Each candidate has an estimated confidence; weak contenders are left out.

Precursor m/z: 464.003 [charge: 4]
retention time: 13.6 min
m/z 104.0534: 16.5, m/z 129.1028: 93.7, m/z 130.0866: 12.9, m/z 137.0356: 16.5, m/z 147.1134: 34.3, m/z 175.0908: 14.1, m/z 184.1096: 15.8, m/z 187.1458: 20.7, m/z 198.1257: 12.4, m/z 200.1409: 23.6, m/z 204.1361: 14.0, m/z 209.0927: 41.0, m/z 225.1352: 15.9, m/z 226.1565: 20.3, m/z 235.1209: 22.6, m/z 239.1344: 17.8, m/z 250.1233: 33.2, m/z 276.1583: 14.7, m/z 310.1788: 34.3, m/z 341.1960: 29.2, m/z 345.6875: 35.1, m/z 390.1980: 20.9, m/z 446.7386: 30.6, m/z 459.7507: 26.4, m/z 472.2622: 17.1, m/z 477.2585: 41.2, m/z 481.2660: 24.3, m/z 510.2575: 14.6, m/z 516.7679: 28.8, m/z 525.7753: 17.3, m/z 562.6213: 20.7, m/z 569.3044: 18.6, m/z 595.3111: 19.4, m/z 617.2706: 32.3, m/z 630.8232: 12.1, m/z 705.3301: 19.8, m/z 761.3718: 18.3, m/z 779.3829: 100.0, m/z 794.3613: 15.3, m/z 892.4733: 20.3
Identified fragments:
147.1134: y1+
204.1361: y2+
341.1960: y3+
569.3044: y5+
779.3829: y7+
390.1980: y7++
892.4733: y8+
446.7386: y8++
525.7753: y10++
477.2585: b4+
239.1344: b4++
345.6875: b6++
481.2660: b9++
129.1028: y1-H2O+
130.0866: y1-NH3+
705.3301: y6-NH3+
761.3718: y7-H2O+
516.7679: y10-H2O++
630.8232: y12-NH3++
225.1352: b2-H2O+
472.2622: b9-H2O++
459.7507: p-NH3++++
226.1565: internal KP
235.1209: internal PH
Sequence: NKPHVNIGTIGH(+15.99)IDHGK (confidence 70%) or anything else (confidence 30%)

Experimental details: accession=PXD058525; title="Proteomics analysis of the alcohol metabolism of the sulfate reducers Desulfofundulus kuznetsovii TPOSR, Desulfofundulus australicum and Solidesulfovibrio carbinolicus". The sample: material: cells; genotype: wild type; treatment: electron donor: ethanol; dose: 20 mM; medium: sulfate basal medium with cobalt and vitamin B12; time: mid-exponential phase. Digestion was done with trypsin. Peptides were fragmented with HCD and the spectra were recorded on Orbitrap Exploris 480.